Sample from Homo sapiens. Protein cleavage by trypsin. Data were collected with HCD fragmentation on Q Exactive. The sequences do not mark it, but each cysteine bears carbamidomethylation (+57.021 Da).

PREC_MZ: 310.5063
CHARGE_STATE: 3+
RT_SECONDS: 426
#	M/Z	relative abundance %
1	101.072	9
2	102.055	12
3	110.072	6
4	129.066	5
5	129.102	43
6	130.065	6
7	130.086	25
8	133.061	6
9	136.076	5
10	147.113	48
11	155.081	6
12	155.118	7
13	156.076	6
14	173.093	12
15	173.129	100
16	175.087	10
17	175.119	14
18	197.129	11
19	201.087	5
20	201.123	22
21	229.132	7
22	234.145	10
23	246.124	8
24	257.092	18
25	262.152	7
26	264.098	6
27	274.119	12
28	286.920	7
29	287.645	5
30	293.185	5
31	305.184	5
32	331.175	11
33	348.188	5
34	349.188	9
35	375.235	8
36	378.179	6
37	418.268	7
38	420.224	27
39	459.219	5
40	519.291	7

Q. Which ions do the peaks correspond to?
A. 147.113 (y1), 234.145 (y2), 348.188 (y3), 287.645 (y5++), 129.102 (y1-H2O), 130.086 (y1-NH3), 459.219 (y4-H2O), 102.055 (imm E)

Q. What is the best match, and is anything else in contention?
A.
- KINPENSK 98%

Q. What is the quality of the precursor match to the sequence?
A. The expected m/z is 310.5065, making the error -0.8 ppm.

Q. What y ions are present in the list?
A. y1, y2, y3 and y5.

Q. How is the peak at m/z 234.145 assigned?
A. m/z 234.145: y2, the last 2 residues (SK), charge 1+.